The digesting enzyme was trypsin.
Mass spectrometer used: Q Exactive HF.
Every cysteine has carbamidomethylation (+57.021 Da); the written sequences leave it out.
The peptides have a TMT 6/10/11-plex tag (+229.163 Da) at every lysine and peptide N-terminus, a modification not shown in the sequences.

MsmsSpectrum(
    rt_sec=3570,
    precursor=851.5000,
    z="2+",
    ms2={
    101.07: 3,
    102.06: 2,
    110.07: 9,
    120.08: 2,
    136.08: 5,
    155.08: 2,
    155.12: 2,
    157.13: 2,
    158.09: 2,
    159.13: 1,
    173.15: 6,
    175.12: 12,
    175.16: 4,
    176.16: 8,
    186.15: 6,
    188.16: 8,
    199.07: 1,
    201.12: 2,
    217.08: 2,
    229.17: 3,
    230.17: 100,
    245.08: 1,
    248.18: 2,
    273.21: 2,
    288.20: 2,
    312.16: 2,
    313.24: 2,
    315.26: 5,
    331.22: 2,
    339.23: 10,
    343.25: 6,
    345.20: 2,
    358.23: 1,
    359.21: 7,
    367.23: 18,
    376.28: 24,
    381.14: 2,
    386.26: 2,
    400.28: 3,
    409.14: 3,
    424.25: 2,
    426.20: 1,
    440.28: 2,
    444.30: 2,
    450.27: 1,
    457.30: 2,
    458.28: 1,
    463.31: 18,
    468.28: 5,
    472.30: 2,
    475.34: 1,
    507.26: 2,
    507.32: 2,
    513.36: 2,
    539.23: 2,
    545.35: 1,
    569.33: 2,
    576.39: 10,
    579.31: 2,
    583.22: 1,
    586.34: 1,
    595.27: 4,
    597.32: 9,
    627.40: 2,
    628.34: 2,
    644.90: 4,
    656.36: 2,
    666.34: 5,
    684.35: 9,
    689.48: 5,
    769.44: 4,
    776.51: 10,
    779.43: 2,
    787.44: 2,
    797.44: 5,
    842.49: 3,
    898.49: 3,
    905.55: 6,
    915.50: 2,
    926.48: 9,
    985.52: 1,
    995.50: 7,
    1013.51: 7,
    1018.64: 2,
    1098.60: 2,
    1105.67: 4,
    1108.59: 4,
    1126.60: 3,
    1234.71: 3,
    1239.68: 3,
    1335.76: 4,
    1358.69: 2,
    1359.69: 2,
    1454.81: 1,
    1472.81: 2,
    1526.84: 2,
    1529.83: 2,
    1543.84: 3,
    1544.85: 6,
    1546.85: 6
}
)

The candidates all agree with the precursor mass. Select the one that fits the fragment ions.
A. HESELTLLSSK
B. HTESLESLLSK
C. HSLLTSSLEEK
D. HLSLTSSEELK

Candidate B. Series b and y, matched ions: 7 for A, 20 for B, 3 for C and 3 for D.

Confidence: 99%
What each peak is: y1 +K at 376.28; y2 +S at 463.31; y3 +L at 576.39; y4 +L at 689.48; y5 +S at 776.51; y6 +E at 905.55; y7 +L at 1018.64; y8 +S at 1105.67; y9 +E at 1234.71; y10 +T at 1335.76; b1 +H at 367.23; b2 +T at 468.28; b3 +E at 597.32; b4 +S at 684.35; b5 +L at 797.44; b6 +E at 926.48; b7 +S at 1013.51; b7 2+ at 507.26; b8 +L at 1126.60; b9 +L at 1239.68; b2-H2O at 450.27; b3-H2O at 579.31; b4-H2O at 666.34; b5-H2O at 779.43; b7-H2O at 995.50; b8-H2O at 1108.59; a1 at 339.23; a2 at 440.28; a3 at 569.33; a4 at 656.36; a5 at 769.44; a6 at 898.49; a7 at 985.52; a8 at 1098.60; precursor-H2O 2+ at 842.49; int ES-H2O at 199.07; int SL at 201.12; int ES at 217.08; imm E at 102.06; imm H at 110.07; whole tag at 230.17
Apparently also in the isolation window: IGLNCQLAQVAER (2+), giving y1 at 175.12; b2 at 400.28; b3 at 513.36; b4 at 627.40; b5 at 787.44; b6 at 915.50; y12 at 1358.69